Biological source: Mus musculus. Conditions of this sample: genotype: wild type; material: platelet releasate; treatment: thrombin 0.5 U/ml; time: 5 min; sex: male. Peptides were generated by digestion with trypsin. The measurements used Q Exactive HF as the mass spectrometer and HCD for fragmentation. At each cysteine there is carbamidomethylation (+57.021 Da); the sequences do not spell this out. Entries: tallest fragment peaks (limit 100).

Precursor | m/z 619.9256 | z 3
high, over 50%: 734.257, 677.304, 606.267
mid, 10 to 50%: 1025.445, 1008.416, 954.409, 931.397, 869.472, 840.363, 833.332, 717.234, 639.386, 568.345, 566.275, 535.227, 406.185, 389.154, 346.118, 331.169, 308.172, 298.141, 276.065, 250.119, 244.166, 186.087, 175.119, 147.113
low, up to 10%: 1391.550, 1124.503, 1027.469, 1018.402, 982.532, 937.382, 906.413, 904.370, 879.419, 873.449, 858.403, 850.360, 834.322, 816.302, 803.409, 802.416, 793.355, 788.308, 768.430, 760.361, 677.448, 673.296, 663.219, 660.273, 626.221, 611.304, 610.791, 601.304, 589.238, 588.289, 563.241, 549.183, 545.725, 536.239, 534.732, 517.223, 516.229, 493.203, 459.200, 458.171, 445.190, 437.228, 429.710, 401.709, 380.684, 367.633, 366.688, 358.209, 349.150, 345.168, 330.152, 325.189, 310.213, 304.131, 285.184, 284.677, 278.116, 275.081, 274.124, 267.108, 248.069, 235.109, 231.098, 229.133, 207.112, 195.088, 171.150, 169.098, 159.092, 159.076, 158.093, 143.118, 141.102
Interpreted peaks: 175.12 (y1) | 406.19 (y3) | 535.23 (y4) | 606.27 (y5) | 677.30 (y6) | 840.36 (y7) | 954.41 (y8) | 1025.45 (y9) | 1124.50 (y10) | 276.07 (b2) | 389.15 (b3) | 549.18 (b4) | 663.22 (b5) | 734.26 (b6) | 833.33 (b7) | 904.37 (b8) | 1018.40 (b9) | 158.09 (y1-NH3) | 229.13 (y2-NH3) | 517.22 (y4-H2O) | 589.24 (y5-NH3) | 660.27 (y6-NH3) | 330.15 (y6-H2O(2+)) | 937.38 (y8-NH3) | 1008.42 (y9-NH3) | 717.23 (b6-NH3) | 816.30 (b7-NH3) | 248.07 (a2) | 186.09 (NA internal) | 207.11 (YA-CO internal) | 235.11 (YA internal) | 274.12 (CL internal) | 275.08 (CN internal) | 346.12 (CNA internal) | 349.15 (ANY internal) | 459.20 (LCNA internal)
Proposed sequence: DCLCNAVANYAAECAR - confident, 99%
Formula: C73H116N24O27S3
Monoisotopic mass: 1856.7604 Da
Error: -2.9 ppm
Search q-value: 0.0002
Species: Mus musculus